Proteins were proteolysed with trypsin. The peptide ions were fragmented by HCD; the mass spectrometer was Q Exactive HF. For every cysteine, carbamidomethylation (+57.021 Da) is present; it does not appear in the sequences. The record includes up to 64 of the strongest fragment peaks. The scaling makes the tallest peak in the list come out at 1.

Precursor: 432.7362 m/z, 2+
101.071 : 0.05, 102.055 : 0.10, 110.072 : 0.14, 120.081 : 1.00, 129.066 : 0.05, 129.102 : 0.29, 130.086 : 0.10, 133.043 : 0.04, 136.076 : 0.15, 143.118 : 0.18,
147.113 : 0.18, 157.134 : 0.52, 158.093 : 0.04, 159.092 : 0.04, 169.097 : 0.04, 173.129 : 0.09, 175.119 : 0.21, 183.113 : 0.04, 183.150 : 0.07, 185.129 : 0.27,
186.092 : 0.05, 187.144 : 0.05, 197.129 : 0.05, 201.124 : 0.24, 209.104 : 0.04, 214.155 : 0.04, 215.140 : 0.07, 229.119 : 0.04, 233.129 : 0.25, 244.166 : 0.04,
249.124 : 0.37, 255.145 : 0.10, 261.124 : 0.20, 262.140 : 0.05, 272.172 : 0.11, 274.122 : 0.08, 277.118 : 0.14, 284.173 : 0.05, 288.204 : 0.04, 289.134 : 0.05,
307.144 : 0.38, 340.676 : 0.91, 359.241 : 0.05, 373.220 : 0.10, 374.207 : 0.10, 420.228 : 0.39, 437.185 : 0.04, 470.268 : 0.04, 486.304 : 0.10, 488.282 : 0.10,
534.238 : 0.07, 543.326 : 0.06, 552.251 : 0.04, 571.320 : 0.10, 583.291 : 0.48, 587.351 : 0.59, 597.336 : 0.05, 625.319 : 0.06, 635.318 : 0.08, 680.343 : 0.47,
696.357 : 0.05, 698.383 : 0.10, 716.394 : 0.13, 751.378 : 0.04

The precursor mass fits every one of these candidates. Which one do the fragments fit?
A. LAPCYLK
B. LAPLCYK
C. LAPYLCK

C, which is LAPYLCK. The counts of b and y ions that match are 6 for A, 6 for B and 8 for C.

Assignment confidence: near certain
Fragment matches:
ion	m/z
y1-H2O	129.102
y1-NH3	130.086
immonium C(cam)	133.043
immonium Y	136.076
y1	147.113
a2	157.134
b2	185.129
y2-H2O	289.134
y2	307.144
y5²⁺	340.676
PYL internal	374.207
y3	420.228
YLC internal	437.185
PYLC internal	534.238
y4	583.291
y5	680.343
y6	751.378